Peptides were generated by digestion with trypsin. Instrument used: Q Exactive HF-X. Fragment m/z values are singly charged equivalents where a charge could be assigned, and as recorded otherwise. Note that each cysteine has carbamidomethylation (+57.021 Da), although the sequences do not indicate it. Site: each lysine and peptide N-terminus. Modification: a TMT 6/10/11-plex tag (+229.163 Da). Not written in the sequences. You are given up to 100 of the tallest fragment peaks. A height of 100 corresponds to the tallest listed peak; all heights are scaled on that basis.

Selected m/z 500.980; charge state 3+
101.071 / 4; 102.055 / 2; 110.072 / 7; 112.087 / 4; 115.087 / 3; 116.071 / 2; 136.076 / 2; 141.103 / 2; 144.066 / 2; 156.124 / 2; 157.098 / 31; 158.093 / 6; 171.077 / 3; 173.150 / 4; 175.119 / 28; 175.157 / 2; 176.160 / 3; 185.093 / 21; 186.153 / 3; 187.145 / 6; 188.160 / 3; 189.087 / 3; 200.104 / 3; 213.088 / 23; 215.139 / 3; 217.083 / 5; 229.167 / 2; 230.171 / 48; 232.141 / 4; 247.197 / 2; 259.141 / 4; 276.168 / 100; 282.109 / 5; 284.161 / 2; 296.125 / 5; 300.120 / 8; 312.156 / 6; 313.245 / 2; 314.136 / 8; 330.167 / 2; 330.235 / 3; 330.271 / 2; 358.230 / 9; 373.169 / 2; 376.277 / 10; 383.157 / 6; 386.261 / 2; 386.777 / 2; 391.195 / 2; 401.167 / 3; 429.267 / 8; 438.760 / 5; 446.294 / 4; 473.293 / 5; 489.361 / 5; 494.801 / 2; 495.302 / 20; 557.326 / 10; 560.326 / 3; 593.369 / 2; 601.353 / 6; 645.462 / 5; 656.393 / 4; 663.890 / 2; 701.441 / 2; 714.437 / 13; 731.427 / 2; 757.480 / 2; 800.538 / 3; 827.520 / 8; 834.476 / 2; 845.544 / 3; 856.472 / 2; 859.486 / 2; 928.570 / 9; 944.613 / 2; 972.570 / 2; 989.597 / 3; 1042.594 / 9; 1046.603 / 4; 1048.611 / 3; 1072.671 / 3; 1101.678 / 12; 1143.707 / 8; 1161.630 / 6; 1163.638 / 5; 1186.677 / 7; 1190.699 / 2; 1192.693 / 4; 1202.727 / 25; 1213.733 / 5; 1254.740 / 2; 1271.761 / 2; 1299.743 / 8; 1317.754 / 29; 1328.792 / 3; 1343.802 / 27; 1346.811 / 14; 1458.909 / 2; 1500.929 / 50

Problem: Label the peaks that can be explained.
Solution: 175.119 -> y1, 645.462 -> y3, 845.544 -> y5, 944.613 -> y6, 1072.671 -> y7, 1143.707 -> y8, 358.230 -> b1, 429.267 -> b2, 557.326 -> b3, 656.393 -> b4, 856.472 -> b6, 1213.733 -> b7, 158.093 -> y1-NH3, 757.480 -> y4-NH3, 330.235 -> a1, 495.302 -> precursor-NH3+++, 1500.929 -> precursor, 101.071 -> Q immonium, 102.055 -> E immonium, 112.087 -> R-NH3 immonium, 230.171 -> cleaved tag

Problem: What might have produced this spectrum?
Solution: QAQVAEKLR
Estimated probability: 99%

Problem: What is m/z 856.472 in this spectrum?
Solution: At m/z 856.472: b6, corresponding to the first 6 residues (QAQVAE), charge 1+.

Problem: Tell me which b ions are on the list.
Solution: b1, b2, b3, b4, b6 and b7.

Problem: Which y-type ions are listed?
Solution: y1, y3, y5, y6, y7 and y8.

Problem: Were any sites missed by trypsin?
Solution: Missed sites: 1, after K7.